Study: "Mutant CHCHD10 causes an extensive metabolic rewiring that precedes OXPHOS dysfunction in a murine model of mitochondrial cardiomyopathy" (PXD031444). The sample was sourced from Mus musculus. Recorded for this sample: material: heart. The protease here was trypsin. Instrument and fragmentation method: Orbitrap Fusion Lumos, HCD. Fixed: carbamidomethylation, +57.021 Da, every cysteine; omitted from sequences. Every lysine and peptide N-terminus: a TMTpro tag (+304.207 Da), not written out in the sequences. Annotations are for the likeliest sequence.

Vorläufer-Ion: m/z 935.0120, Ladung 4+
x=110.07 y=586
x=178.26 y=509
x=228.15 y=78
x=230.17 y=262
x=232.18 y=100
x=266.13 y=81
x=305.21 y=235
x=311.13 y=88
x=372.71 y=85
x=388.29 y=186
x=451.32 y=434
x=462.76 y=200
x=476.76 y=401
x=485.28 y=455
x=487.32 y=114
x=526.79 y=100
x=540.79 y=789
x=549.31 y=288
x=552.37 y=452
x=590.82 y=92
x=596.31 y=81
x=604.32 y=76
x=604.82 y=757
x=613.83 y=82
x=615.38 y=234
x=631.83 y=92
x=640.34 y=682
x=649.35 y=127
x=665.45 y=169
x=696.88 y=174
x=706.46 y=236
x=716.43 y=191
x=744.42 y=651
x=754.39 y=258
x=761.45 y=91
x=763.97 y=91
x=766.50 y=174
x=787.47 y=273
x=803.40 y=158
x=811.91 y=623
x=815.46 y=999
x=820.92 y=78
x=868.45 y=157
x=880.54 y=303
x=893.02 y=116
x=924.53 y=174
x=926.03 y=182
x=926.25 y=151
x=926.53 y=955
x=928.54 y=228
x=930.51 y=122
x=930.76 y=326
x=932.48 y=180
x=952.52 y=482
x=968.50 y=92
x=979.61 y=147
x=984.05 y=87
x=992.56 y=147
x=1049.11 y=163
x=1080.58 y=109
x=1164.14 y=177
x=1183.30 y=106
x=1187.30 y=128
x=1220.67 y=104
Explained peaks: 451.32 = y1+ +K, 552.37 = y2+ +T, 665.45 = y3+ +L, 766.50 = y4+ +T, 880.54 = y5+ +N, 979.61 = y6+ +V, 706.46 = y7++ +K, 763.97 = y8++ +D, 893.02 = y10++ +EE, 928.54 = y11++ +A, 992.56 = y12++ +Q, 1049.11 = y13++ +L, 1164.14 = y15++ +DD, 1220.67 = y16++ +L, 613.83 = b8++, 649.35 = b9++ +A, 820.92 = b12++ +LDD, 984.05 = y12-NH3++, 952.52 = b6-H2O+, 476.76 = b6-H2O++, 1080.58 = b7-H2O+, 540.79 = b7-H2O++, 604.82 = b8-H2O++, 640.34 = b9-H2O++, 696.88 = b10-H2O++, 754.39 = b11-H2O++, 811.91 = b12-H2O++, 868.45 = b13-H2O++, 932.48 = b14-H2O++, 968.50 = b15-NH3++, 930.51 = p-H2O++++, 930.76 = p-NH3++++, 761.45 = int DKVN, 110.07 = immonium H, 305.21 = cleaved tag
Sequences that fit:
- ALQEAH[+15.9949]QQALDDLQAEEDKVNTLTK (confidence 65%)